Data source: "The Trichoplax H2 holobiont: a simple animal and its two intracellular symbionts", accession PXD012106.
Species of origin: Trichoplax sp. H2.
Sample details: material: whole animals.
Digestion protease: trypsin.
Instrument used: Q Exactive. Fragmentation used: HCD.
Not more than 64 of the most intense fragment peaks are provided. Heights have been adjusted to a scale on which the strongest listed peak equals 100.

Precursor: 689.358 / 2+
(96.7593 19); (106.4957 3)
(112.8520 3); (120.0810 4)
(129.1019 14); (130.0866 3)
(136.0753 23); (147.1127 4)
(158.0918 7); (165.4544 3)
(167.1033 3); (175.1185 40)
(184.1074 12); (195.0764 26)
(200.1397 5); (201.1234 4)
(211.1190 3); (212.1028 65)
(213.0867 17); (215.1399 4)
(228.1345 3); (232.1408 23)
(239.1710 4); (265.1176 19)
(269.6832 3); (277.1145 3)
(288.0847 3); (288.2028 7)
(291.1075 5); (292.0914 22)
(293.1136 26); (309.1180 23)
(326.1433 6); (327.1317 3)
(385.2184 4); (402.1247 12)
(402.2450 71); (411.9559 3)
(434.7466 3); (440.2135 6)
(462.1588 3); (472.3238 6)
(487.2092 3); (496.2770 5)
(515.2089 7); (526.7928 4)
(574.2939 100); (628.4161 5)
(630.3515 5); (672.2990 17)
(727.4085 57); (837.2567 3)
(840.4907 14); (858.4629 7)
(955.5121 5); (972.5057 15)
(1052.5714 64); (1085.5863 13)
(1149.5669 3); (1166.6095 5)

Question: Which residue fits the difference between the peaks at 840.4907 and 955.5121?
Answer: Delta = 115.0214; match: aspartate (D) (residue mass 115.0269).

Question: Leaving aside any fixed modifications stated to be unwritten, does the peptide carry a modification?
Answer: No.

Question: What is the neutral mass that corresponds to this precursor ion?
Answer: M = (m/z − 1.00728) × 2 = 1376.701 Da.

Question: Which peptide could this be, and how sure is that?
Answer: NPNPDIPGLLDGR
Chance of being right: 0.99

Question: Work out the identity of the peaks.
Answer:
* 158.0918 = y1-NH3
* 175.1185 = y1
* 184.1074 = a2
* 195.0764 = b2-NH3
* 212.1028 = b2
* 213.0867 = int. PD
* 232.1408 = y2
* 309.1180 = b3-NH3
* 326.1433 = b3
* 327.1317 = int. NPD
* 440.2135 = int. NPDI
* 496.2770 = int. PGLLD
* 526.7928 = y10 2+
* 630.3515 = y6
* 727.4085 = y7
* 840.4907 = y8
* 955.5121 = y9
* 1052.5714 = y10
* 1149.5669 = y11-NH3
* 1166.6095 = y11